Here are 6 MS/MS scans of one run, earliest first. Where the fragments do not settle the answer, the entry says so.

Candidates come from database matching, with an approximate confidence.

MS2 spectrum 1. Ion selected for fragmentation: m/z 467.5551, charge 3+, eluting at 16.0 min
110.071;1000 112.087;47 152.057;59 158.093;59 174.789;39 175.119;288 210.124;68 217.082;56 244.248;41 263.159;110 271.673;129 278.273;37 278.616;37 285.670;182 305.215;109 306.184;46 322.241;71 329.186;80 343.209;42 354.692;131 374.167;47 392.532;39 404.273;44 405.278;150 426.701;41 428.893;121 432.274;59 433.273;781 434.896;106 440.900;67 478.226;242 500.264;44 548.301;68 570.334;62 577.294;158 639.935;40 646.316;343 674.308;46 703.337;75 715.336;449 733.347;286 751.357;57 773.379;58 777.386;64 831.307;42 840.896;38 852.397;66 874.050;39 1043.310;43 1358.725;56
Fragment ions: 175.119 y1, 478.226 y4, 577.294 y5, 433.273 b1, 570.334 b2, 285.670 b2 2+, 329.186 b3 2+, 158.093 y1-NH3, 374.167 y3-NH3, 646.316 y6-H3PO4, 733.347 y7-H3PO4, 500.264 b7-H3PO4 2+, 405.278 a1, 434.896 precursor-H3PO4 3+, 217.082 internal SE, 110.071 H immonium, 112.087 R-NH3 immonium, 305.215 tag ion
Putative IDs:
- [+304.2071]-QHSS[+79.9663]VSSER (near certain)
Bond coverage: 6 of 8 | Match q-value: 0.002 | Organism: Homo sapiens | Stretches of unproven order: S6-E8

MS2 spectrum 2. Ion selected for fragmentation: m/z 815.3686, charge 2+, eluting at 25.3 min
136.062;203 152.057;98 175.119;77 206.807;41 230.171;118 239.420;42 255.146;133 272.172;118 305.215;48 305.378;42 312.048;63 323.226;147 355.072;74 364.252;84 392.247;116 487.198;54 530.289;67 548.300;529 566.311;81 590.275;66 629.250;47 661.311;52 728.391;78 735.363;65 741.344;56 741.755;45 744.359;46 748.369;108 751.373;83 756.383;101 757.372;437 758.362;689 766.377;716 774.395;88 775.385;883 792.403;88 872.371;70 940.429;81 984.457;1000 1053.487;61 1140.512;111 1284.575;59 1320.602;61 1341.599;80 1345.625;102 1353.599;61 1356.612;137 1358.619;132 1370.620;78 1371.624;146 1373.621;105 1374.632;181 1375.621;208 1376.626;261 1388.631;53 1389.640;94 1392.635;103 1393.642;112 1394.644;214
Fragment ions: 175.119 y1, 272.172 y2, 590.275 y5, 661.311 y6, 758.362 y7, 984.457 y9, 392.247 b1, 872.371 b5, 255.146 y2-NH3, 741.344 y7-NH3, 1053.487 y10-H3PO4, 1140.512 y11-H3PO4, 548.300 b3-H3PO4, 774.395 b5-H3PO4, 364.252 a1, 766.377 precursor-H3PO4 2+, 487.198 internal PAC[+57.0215]GT, 305.215 tag ion
Putative IDs:
- [+304.2071]-SSS[+79.9663]PEPAC[+57.0215]GTPR (very likely)
- [+304.2071]-SS[+79.9663]SPEPAC[+57.0215]GTPR (long shot)
Bond coverage: 7 of 11 | Organism: Homo sapiens | Stretches of unproven order: S2-S3, P4-E5, C8-T10

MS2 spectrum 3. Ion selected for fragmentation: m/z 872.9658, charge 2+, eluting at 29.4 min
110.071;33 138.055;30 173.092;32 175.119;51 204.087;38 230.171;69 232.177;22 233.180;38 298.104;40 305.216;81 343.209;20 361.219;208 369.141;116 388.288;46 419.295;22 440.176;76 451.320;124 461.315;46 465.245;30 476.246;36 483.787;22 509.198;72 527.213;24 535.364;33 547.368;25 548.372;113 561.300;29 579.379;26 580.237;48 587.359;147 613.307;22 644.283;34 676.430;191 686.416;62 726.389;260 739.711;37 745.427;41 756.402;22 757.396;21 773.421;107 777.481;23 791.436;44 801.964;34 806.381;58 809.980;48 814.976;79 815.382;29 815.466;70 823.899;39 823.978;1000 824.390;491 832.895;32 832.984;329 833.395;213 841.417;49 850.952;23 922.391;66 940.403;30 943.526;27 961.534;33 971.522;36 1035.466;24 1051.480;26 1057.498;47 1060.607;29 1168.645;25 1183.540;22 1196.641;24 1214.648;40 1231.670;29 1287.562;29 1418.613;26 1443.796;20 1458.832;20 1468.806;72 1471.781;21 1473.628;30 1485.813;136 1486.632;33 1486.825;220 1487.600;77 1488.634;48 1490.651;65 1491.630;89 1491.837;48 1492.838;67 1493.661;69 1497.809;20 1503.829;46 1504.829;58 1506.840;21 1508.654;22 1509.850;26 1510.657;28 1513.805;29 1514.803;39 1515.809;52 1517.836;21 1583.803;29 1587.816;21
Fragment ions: 451.320 y1, 579.379 y2, 676.430 y3, 777.481 y4, 1060.607 y7, 461.315 b1, 587.359 b3-H3PO4, 773.421 b5-H3PO4, 971.522 b7-H3PO4, 1051.480 b7-H2O, 1196.641 b9-H3PO4, 823.978 precursor-H3PO4 2+, 305.216 tag ion
Putative IDs:
- [+304.2071]-RGS[+79.9663]GEPTPQK[+304.2071] (toss-up)
- [+304.2071]-RGSGEPT[+79.9663]PQK[+304.2071] (long shot)
Organism: Homo sapiens

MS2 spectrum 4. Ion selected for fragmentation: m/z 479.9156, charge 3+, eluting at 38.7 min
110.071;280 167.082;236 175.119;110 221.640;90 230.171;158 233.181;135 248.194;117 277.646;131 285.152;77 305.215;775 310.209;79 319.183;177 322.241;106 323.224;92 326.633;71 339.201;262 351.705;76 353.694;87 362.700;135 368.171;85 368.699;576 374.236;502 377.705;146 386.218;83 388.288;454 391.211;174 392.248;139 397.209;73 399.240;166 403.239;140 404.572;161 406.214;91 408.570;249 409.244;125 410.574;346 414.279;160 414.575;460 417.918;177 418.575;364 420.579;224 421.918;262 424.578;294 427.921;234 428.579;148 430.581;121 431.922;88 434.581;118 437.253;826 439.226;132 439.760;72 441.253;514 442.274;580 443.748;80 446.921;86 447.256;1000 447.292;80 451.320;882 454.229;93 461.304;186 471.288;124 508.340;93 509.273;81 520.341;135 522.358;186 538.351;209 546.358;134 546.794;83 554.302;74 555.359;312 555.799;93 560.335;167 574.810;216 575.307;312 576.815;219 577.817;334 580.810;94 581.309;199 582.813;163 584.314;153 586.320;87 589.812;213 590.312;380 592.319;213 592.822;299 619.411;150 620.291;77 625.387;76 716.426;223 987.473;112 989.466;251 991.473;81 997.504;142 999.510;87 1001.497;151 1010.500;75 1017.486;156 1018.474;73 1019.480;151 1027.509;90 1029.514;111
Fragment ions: 175.119 y1, 442.274 b1, 221.640 b1 2+, 555.359 b2, 414.279 a1, 110.071 H immonium, 305.215 tag ion
Putative IDs:
- [+304.2071]-HIM[+15.9949]M[+15.9949]ERER (very likely)
Bond coverage: 3 of 7 | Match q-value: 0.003 | Organism: Homo sapiens | Stretches of unproven order: M3-E7

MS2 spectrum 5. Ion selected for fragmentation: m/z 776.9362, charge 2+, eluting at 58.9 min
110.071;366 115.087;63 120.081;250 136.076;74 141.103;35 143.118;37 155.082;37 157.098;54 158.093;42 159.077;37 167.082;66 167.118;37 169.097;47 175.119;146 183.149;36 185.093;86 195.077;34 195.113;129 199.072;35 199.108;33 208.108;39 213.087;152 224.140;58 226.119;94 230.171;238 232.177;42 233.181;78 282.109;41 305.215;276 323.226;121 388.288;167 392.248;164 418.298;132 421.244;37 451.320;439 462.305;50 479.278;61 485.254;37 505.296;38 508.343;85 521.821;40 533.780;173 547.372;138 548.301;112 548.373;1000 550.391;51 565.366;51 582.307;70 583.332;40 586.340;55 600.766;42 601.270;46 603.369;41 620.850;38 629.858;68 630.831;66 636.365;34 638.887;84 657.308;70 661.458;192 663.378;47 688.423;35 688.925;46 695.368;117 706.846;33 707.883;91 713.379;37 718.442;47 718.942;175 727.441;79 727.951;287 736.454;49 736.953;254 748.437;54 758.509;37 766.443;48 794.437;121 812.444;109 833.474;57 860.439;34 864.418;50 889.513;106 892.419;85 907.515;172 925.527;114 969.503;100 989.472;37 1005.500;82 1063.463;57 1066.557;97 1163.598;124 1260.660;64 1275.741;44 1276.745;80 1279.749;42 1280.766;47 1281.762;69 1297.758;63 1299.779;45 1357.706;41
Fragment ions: 451.320 y1, 548.373 y2, 661.458 y3, 392.248 b1, 479.278 b2, 892.419 b5, 1005.500 b6, 548.301 b3-H3PO4, 695.368 b4-H3PO4, 794.437 b5-H3PO4, 907.515 b6-H3PO4, 864.418 a5, 727.951 precursor-H3PO4 2+, 120.081 F immonium, 305.215 tag ion
Putative IDs:
- [+304.2071]-SSS[+79.9663]FVLPK[+304.2071] (near certain)
Bond coverage: 5 of 7 | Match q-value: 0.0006 | Organism: Homo sapiens | Stretches of unproven order: S3-V5

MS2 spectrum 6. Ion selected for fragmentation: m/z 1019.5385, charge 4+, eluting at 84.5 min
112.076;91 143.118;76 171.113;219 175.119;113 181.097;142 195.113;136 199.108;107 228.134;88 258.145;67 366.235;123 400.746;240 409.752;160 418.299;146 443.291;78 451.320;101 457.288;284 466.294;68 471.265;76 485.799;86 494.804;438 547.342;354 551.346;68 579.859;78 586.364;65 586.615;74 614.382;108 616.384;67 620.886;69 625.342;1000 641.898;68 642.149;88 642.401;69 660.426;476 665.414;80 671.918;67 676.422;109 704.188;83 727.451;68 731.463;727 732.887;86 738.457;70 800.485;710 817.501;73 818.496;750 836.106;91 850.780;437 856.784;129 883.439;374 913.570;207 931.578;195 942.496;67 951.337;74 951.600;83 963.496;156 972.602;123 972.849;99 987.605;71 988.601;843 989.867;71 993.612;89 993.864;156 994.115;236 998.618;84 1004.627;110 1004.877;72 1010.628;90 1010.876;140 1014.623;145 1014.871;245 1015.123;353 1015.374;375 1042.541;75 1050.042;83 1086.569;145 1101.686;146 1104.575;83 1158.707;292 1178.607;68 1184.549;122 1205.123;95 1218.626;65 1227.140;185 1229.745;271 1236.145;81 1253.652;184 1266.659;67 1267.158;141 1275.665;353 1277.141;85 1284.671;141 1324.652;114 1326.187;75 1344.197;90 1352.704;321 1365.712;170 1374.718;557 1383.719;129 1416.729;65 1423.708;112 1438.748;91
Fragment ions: 175.119 y1, 471.265 y4, 625.342 y6, 1184.549 y11, 1324.652 y25 2+, 883.439 y25 3+, 1423.708 y27 2+, 418.299 b1, 547.342 b2, 660.426 b3, 731.463 b4, 818.496 b5, 931.578 b6, 988.601 b7, 1101.686 b8, 1158.707 b9, 1229.745 b10, 942.496 y18-H3PO4 2+, 1050.042 y20-H3PO4 2+, 1178.607 y23-H3PO4 2+, 1227.140 y24-H3PO4 2+, 1275.665 y25-H3PO4 2+, 1326.187 y26-H3PO4 2+, 1374.718 y27-H3PO4 2+, 1438.748 y29-H3PO4 2+, 800.485 b5-H2O, 913.570 b6-H2O, 143.118 internal LG-CO, 171.113 internal LG, 181.097 internal PT-H2O, 195.113 internal PP, 199.108 internal PT, 228.134 internal GLG, 258.145 internal SLG
Putative IDs:
- [+304.2071]-LELASLGLGAPTPPSGLSQGPTSWLRPPPTS[+79.9663]PGPQAR (very likely)
- [+304.2071]-LELASLGLGAPTPPSGLSQGPTSWLRPPPT[+79.9663]SPGPQAR (long shot)
Bond coverage: 15 of 36 | Organism: Homo sapiens | Stretches of unproven order: P11-T12, P13-R26, P27-S31, P32-G33, P34-A36

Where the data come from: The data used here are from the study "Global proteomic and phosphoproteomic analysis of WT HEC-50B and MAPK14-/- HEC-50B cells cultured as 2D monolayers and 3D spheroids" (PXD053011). Sampled organism(s): Homo sapiens. The study asks how 3D spheroid culture, which mimics malignant peritoneal effusion, changes the proteome and phosphoproteome of high grade endometrial carcinoma cells, and whether the kinase MAPK14 (p38a) is needed for these changes. Wild type and MAPK14 knockout HEC-50B cells were grown as 2D monolayers or 3D spheroids for 12 days in biological triplicate, then TMTpro 16plex labelled and pooled. These runs are the phosphopeptide-enriched fractions of the pooled plex. Conditions of this sample: strain: HEC-50B; material: cells; time: 12 days culture; extract: phosphopeptides (Fe-NTA enrichment); mixed conditions: wild type and MAPK14 knockout, 2D monolayer and 3D spheroid; fraction: 3. The protease used was trypsin. The spectra come from Orbitrap Exploris 480, and fragmentation was by HCD.